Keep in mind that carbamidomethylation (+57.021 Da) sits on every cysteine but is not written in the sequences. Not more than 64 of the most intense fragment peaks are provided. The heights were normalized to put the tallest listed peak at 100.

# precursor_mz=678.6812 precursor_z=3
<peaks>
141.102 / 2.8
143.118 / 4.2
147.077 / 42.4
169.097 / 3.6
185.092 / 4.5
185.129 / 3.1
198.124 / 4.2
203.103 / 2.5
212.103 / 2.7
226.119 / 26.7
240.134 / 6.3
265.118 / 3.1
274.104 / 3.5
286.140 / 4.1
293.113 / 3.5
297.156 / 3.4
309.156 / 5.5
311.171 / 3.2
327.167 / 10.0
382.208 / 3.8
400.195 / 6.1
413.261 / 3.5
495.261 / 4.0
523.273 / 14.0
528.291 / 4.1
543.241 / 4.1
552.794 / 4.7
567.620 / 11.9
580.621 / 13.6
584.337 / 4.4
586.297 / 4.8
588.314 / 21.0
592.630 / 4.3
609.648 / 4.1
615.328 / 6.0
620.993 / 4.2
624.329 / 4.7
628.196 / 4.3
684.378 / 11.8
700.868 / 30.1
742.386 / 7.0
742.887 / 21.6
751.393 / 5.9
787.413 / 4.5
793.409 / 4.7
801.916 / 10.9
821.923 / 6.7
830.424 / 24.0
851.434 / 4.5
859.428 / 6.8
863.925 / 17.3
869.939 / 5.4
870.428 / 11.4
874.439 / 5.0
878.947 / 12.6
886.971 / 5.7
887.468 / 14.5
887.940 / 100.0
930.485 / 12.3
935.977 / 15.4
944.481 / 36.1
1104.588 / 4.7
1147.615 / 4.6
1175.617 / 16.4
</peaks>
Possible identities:
  DQRKGVKYEAPQTTDGLAG - very strong, 98%
Modifications: none
Theoretical neutral mass: 2033.0178 Da
Error: +2.0 ppm
Precursor neutral mass: 2033.022 Da
Ion assignments:
<peaks>
141.102 / 2.8 [int(AP-CO)]
143.118 / 4.2 [unassigned]
147.077 / 42.4 [y2]
169.097 / 3.6 [int(AP)]
185.092 / 4.5 [int(TT-H2O)]
185.129 / 3.1 [int(LA)]
198.124 / 4.2 [int(PQ-CO)]
203.103 / 2.5 [int(TT)]
212.103 / 2.7 [unassigned]
226.119 / 26.7 [int(PQ)]
240.134 / 6.3 [unassigned]
265.118 / 3.1 [int(YE-CO)]
274.104 / 3.5 [int(TDG)]
286.140 / 4.1 [int(DGL)]
293.113 / 3.5 [int(YE)]
297.156 / 3.4 [int(APQ)]
309.156 / 5.5 [int(PQT-H2O)]
311.171 / 3.2 [unassigned]
327.167 / 10.0 [int(PQT)]
382.208 / 3.8 [unassigned]
400.195 / 6.1 [b3]
413.261 / 3.5 [int(QRK)]
495.261 / 4.0 [unassigned]
523.273 / 14.0 [unassigned]
528.291 / 4.1 [b4]
543.241 / 4.1 [int(PQTTD)]
552.794 / 4.7 [b9^2]
567.620 / 11.9 [unassigned]
580.621 / 13.6 [unassigned]
584.337 / 4.4 [unassigned]
586.297 / 4.8 [unassigned]
588.314 / 21.0 [b10^2]
592.630 / 4.3 [unassigned]
609.648 / 4.1 [unassigned]
615.328 / 6.0 [unassigned]
620.993 / 4.2 [unassigned]
624.329 / 4.7 [unassigned]
628.196 / 4.3 [unassigned]
684.378 / 11.8 [b6]
700.868 / 30.1 [b12^2]
742.386 / 7.0 [b13-H2O^2]
742.887 / 21.6 [b13-NH3^2]
751.393 / 5.9 [b13^2]
787.413 / 4.5 [unassigned]
793.409 / 4.7 [b14-NH3^2]
801.916 / 10.9 [b14^2]
821.923 / 6.7 [unassigned]
830.424 / 24.0 [unassigned]
851.434 / 4.5 [unassigned]
859.428 / 6.8 [unassigned]
863.925 / 17.3 [unassigned]
869.939 / 5.4 [unassigned]
870.428 / 11.4 [unassigned]
874.439 / 5.0 [unassigned]
878.947 / 12.6 [unassigned]
886.971 / 5.7 [y17-H2O^2]
887.468 / 14.5 [y17-NH3^2]
887.940 / 100.0 [b16^2]
930.485 / 12.3 [unassigned]
935.977 / 15.4 [b17-NH3^2]
944.481 / 36.1 [b17^2]
1104.588 / 4.7 [b9]
1147.615 / 4.6 [unassigned]
1175.617 / 16.4 [b10]
</peaks>

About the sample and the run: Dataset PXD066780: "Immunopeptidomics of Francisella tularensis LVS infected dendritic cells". These are peptides measured without any protease digest. Measured on Q Exactive.